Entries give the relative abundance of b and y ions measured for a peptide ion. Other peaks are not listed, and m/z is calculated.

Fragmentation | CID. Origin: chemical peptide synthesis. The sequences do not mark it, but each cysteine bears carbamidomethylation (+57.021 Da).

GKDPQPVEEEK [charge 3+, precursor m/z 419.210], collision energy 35
> 147.11 1 [y1]
> 151.08 1 [b3²⁺]
> 186.12 7 [b2]
> 203.10 1 [y3²⁺]
> 263.63 82 [b5²⁺]
> 267.62 1 [y4²⁺]
> 276.16 5 [y2]
> 301.15 42 [b3]
> 312.16 6 [b6²⁺]
> 317.16 1 [y5²⁺]
> 361.70 28 [b7²⁺]
> 365.68 100 [y6²⁺]
> 398.20 6 [b4]
> 405.20 5 [y3]
> 426.22 1 [b8²⁺]
> 478.24 49 [y8²⁺]
> 490.74 6 [b9²⁺]
> 526.26 47 [b5]
> 534.24 35 [y4]
> 535.75 12 [y9²⁺]
> 555.26 1 [b10²⁺]
> 599.80 1 [y10²⁺]
> 623.31 1 [b6]
> 633.31 5 [y5]
> 722.38 1 [b7]
> 730.36 74 [y6]
> 851.43 1 [b8]
> 858.42 1 [y7]
> 980.47 1 [b9]

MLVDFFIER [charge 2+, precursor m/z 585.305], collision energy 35
> 175.12 1 [y1]
> 245.13 31 [b2]
> 304.16 6 [y2]
> 344.20 13 [b3]
> 356.19 1 [y5²⁺]
> 417.25 10 [y3]
> 459.23 9 [b4]
> 463.24 4 [y7²⁺]
> 519.78 3 [y8²⁺]
> 564.31 19 [y4]
> 606.30 6 [b5]
> 711.38 19 [y5]
> 753.36 5 [b6]
> 826.41 56 [y6]
> 866.45 4 [b7]
> 925.48 100 [y7]
> 995.49 3 [b8]
> 1038.56 8 [y8]

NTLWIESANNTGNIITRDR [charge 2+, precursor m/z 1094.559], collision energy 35
> 329.18 8 [b3]
> 446.25 3 [y3]
> 515.26 14 [b4]
> 523.29 4 [y9²⁺]
> 547.29 3 [y4]
> 580.31 3 [y10²⁺]
> 628.35 14 [b5]
> 637.33 2 [y11²⁺]
> 660.38 6 [y5]
> 672.85 12 [y12²⁺]
> 716.37 100 [y13²⁺]
> 757.39 20 [b6]
> 773.46 6 [y6]
> 837.43 16 [y15²⁺]
> 844.42 8 [b7]
> 887.51 17 [y7]
> 915.46 17 [b8]
> 930.47 35 [y16²⁺]
> 944.53 12 [y8]
> 987.01 37 [y17²⁺]
> 1007.50 25 [b18²⁺]
> 1029.50 21 [b9]
> 1037.54 36 [y18²⁺]
> 1045.57 21 [y9]
> 1143.54 9 [b10]
> 1159.62 1 [y10]
> 1273.66 6 [y11]
> 1301.61 3 [b12]
> 1344.70 1 [y12]
> 1415.66 30 [b13]
> 1431.73 11 [y13]
> 1560.77 4 [y14]
> 1641.82 5 [b15]
> 1859.94 2 [y16]
> 1898.97 6 [b17]

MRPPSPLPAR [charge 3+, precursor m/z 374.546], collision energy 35
> 172.11 8 [y3²⁺]
> 175.12 1 [y1]
> 193.10 1 [b3²⁺]
> 246.16 2 [y2]
> 277.18 54 [y5²⁺]
> 285.15 23 [b5²⁺]
> 288.15 2 [b2]
> 320.69 1 [y6²⁺]
> 333.67 10 [b6²⁺]
> 343.21 72 [y3]
> 385.20 1 [b3]
> 390.22 100 [b7²⁺]
> 417.75 1 [y8²⁺]
> 438.74 2 [b8²⁺]
> 456.29 4 [y4]
> 474.26 1 [b9²⁺]
> 482.25 1 [b4]
> 495.80 17 [y9²⁺]
> 553.35 15 [y5]
> 569.29 23 [b5]
> 640.38 1 [y6]
> 666.34 1 [b6]
> 779.42 2 [b7]

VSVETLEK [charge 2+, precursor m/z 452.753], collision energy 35
> 147.11 3 [y1]
> 187.11 32 [b2]
> 276.16 3 [y2]
> 286.18 3 [b3]
> 359.70 13 [y6²⁺]
> 389.24 4 [y3]
> 403.22 3 [y7²⁺]
> 415.22 4 [b4]
> 490.29 11 [y4]
> 516.27 1 [b5]
> 619.33 35 [y5]
> 629.35 2 [b6]
> 718.40 100 [y6]
> 758.39 4 [b7]
> 805.43 33 [y7]

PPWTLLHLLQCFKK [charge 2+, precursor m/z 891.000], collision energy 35
> 275.21 3 [y2]
> 381.19 8 [b3]
> 422.28 7 [y3]
> 423.24 6 [b7²⁺]
> 468.77 1 [y7²⁺]
> 479.78 4 [b8²⁺]
> 482.24 9 [b4]
> 536.32 7 [b9²⁺]
> 537.30 3 [y8²⁺]
> 582.31 22 [y4]
> 593.84 2 [y9²⁺]
> 595.32 22 [b5]
> 600.35 17 [b10²⁺]
> 650.38 3 [y10²⁺]
> 680.37 42 [b11²⁺]
> 700.91 4 [y11²⁺]
> 708.41 52 [b6]
> 710.37 21 [y5]
> 753.90 10 [b12²⁺]
> 793.95 39 [y12²⁺]
> 817.95 100 [b13²⁺]
> 823.45 40 [y6]
> 842.47 54 [y13²⁺]
> 845.47 80 [b7]
> 936.53 31 [y7]
> 958.55 31 [b8]
> 1071.64 42 [b9]
> 1073.59 74 [y8]
> 1186.68 35 [y9]
> 1199.69 31 [b10]
> 1299.76 11 [y10]
> 1359.72 17 [b11]
> 1400.81 14 [y11]
> 1506.79 21 [b12]
> 1586.89 10 [y12]
> 1634.89 4 [b13]
> 1683.94 3 [y13]

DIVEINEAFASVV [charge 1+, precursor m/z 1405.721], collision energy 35
> 457.23 1 [b4]
> 522.29 1 [y5]
> 570.31 1 [b5]
> 684.36 1 [b6]
> 813.40 2 [b7]
> 836.41 1 [y8]
> 884.44 13 [b8]
> 949.50 1 [y9]
> 1031.50 36 [b9]
> 1078.54 1 [y10]
> 1102.54 100 [b10]
> 1177.61 1 [y11]
> 1189.57 46 [b11]
> 1288.64 76 [b12]
> 1290.69 2 [y12]

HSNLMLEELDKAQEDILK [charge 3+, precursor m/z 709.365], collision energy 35
> 225.10 8 [b2]
> 260.20 9 [y2]
> 292.14 1 [b5²⁺]
> 309.18 1 [y5²⁺]
> 339.14 4 [b3]
> 348.68 1 [b6²⁺]
> 373.21 19 [y6²⁺]
> 373.28 19 [y3]
> 408.73 1 [y7²⁺]
> 413.20 2 [b7²⁺]
> 452.23 9 [b4]
> 472.77 29 [y8²⁺]
> 477.72 3 [b8²⁺]
> 488.31 17 [y4]
> 530.29 9 [y9²⁺]
> 534.26 2 [b9²⁺]
> 583.27 15 [b5]
> 586.83 21 [y10²⁺]
> 591.78 1 [b10²⁺]
> 617.35 12 [y5]
> 651.35 32 [y11²⁺]
> 655.82 2 [b11²⁺]
> 691.34 30 [b12²⁺]
> 696.35 17 [b6]
> 715.87 4 [y12²⁺]
> 745.41 18 [y6]
> 755.37 7 [b13²⁺]
> 772.41 10 [y13²⁺]
> 816.45 56 [y7]
> 819.89 13 [b14²⁺]
> 825.39 22 [b7]
> 837.93 21 [y14²⁺]
> 877.41 61 [b15²⁺]
> 894.48 17 [y15²⁺]
> 933.95 29 [b16²⁺]
> 944.54 16 [y8]
> 951.50 63 [y16²⁺]
> 954.43 23 [b8]
> 990.49 22 [b17²⁺]
> 995.01 100 [y17²⁺]
> 1059.57 19 [y9]
> 1067.52 13 [b9]
> 1172.65 7 [y10]
> 1182.55 26 [b10]
> 1301.69 3 [y11]
> 1310.64 2 [b11]
> 1381.68 1 [b12]
> 1430.74 1 [y12]
> 1543.82 1 [y13]
> 1638.78 1 [b14]